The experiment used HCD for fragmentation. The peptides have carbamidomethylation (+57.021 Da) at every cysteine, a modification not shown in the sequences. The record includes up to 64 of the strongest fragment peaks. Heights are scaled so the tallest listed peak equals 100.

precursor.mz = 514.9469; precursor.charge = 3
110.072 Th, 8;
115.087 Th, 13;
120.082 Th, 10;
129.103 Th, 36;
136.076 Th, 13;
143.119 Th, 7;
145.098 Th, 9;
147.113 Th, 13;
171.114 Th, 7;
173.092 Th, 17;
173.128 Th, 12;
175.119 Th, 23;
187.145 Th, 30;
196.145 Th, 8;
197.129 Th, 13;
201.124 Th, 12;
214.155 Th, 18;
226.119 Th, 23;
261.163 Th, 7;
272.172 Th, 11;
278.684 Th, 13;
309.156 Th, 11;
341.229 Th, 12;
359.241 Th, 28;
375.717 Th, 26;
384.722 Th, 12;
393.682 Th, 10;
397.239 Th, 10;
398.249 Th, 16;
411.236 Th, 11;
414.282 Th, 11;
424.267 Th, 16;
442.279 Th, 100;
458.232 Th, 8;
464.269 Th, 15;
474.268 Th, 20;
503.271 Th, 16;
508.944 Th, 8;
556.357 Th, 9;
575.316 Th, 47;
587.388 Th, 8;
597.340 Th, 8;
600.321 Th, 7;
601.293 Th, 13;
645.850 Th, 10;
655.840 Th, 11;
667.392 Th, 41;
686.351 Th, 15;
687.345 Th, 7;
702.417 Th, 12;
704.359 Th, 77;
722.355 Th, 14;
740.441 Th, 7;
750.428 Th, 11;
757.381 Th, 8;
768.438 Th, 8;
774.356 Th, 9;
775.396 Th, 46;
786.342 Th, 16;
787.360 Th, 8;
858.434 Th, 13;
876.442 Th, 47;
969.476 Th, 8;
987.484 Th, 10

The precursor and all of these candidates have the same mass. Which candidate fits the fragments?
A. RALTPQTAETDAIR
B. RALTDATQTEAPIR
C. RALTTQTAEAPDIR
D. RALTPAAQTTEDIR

RALTPQTAETDAIR, choice A. b and y ions matched: 12 for A, 3 for B, 3 for C and 3 for D.

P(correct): 99%
Fragment assignments: 145.098 [int(TA-CO)]; 173.092 [int(TA)]; 175.119 [y1]; 226.119 [int(PQ)]; 261.163 [b5-H2O²⁺]; 341.229 [b3]; 359.241 [y3]; 375.717 [b7-H2O²⁺]; 384.722 [b7²⁺]; 411.236 [b8-H2O²⁺]; 414.282 [a4]; 424.267 [b4-H2O]; 442.279 [b4]; 474.268 [y4]; 508.944 [precursor-H2O³⁺]; 575.316 [y5]; 667.392 [b6]; 686.351 [y6-H2O]; 704.359 [y6]; 740.441 [a7]; 750.428 [b7-H2O]; 757.381 [y7-H2O]; 768.438 [b7]; 775.396 [y7]; 858.434 [y8-H2O]; 876.442 [y8]; 987.484 [y9-NH3]